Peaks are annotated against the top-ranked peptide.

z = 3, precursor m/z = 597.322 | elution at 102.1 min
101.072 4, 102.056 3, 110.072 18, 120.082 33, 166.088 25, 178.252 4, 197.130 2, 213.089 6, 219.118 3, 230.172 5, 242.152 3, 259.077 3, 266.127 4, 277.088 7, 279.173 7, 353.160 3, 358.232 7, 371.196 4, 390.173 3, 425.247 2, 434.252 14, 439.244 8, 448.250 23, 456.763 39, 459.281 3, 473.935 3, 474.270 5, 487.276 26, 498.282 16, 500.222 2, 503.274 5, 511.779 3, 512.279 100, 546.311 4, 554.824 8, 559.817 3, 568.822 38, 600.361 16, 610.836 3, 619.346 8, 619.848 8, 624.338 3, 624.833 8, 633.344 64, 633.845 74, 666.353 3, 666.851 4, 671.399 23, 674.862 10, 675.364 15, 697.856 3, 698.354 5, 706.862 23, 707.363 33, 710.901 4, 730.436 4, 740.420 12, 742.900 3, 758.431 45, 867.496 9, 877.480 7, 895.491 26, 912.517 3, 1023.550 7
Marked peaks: 166.088 = y1 | 279.173 = y2 | 358.232 = b1 | 487.276 = b2 | 600.361 = b3 | 671.399 = b4 | 758.431 = b5 | 895.491 = b6 | 448.250 = b6 2+ | 1023.550 = b7 | 512.279 = b7 2+ | 568.822 = b8 2+ | 633.344 = b9 2+ | 706.862 = b10 2+ | 740.420 = b5-H2O | 877.480 = b6-H2O | 439.244 = b6-H2O 2+ | 503.274 = b7-H2O 2+ | 559.817 = b8-H2O 2+ | 624.338 = b9-H2O 2+ | 624.833 = b9-NH3 2+ | 697.856 = b10-H2O 2+ | 698.354 = b10-NH3 2+ | 459.281 = a2 | 730.436 = a5 | 867.496 = a6 | 242.152 = internal-QL | 259.077 = internal-EM(+15.99)-H2O | 266.127 = internal-HQ | 277.088 = internal-EM(+15.99) | 353.160 = internal-SHQ | 371.196 = internal-QLE | 390.173 = internal-LEM(+15.99) | 101.072 = Q immonium | 102.056 = E immonium | 110.072 = H immonium | 120.082 = F immonium | 230.172 = tag ion | 633.845 = b9 2+ isotope | 707.363 = b10 2+ isotope
Candidate sequences:
1. (+229.16)-QELASHQLEM(+15.99)VLF (confident, 99%)
Elemental formula: C77[13C]4H129N18[15N]O24S | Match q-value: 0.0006 | From protein: Hydroxypyruvate isomerase (Dhaf_1174, B8G117) | Residues: 51-63 | Peptide ends: one end was not made by the enzyme | Order not fixed by the main ion series: none

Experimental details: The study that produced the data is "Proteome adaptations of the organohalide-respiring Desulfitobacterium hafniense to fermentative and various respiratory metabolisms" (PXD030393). Sample organism: Desulfitobacterium hafniense DCB-2. The sample: strain: DCB-2; material: cells; extract: OFF-Gel peptide fraction; fraction: 01. Protease used: trypsin. Instrument used: Orbitrap Fusion Lumos. Fragmentation used: HCD.